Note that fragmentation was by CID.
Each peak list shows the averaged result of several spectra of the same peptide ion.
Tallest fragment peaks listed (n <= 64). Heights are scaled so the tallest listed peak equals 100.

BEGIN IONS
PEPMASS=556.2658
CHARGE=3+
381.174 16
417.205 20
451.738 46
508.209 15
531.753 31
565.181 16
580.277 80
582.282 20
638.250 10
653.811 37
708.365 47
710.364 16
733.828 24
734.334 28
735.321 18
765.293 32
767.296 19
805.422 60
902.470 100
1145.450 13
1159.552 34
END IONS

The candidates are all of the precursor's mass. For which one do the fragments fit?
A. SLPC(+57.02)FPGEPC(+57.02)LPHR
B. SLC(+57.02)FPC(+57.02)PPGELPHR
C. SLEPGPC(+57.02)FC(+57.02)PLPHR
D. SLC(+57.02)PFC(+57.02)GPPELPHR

Result: B, SLC(+57.02)FPC(+57.02)PPGELPHR.

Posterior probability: 99%
Assigned peaks: 381.174 = internal PPGE, 451.738 = y8^2, 508.209 = b4, 531.753 = y9^2, 565.181 = internal C(+57.02)FPC(+57.02), 580.277 = y10^2, 638.250 = internal PC(+57.02)PPGE, 653.811 = y11^2, 708.365 = y6, 733.828 = y12^2, 734.334 = y12^2 isotope, 765.293 = b6, 805.422 = y7, 902.470 = y8, 1145.450 = b10, 1159.552 = y10